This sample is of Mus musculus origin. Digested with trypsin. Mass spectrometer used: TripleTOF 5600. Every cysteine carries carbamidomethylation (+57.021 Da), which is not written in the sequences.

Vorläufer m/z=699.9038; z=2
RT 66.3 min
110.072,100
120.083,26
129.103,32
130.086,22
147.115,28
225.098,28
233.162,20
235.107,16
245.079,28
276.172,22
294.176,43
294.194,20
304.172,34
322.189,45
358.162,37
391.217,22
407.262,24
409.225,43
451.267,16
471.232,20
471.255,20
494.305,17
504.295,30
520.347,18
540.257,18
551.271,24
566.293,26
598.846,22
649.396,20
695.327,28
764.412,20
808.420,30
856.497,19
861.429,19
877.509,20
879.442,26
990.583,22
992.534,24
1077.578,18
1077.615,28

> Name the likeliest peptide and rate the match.
ALHSILDEILFK
Match confidence: 99%

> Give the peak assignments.
147.115 -> y1, 294.176 -> y2, 407.262 -> y3, 520.347 -> y4, 649.396 -> y5, 764.412 -> y6, 877.509 -> y7, 990.583 -> y8, 1077.615 -> y9, 322.189 -> b3, 409.225 -> b4, 879.442 -> b8, 992.534 -> b9, 129.103 -> y1-H2O, 130.086 -> y1-NH3, 276.172 -> y2-H2O, 598.846 -> y10-H2O++, 304.172 -> b3-H2O, 504.295 -> b5-H2O, 294.194 -> a3, 225.098 -> internal HS, 358.162 -> internal LDE, 451.267 -> internal LHSI, 110.072 -> imm(H), 120.083 -> imm(F)

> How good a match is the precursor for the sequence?
We calculate m/z 699.9032, so the error is +0.9 ppm.

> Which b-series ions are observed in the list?
b3, b4, b8 and b9.

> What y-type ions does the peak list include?
y1, y2, y3, y4, y5, y6, y7, y8 and y9.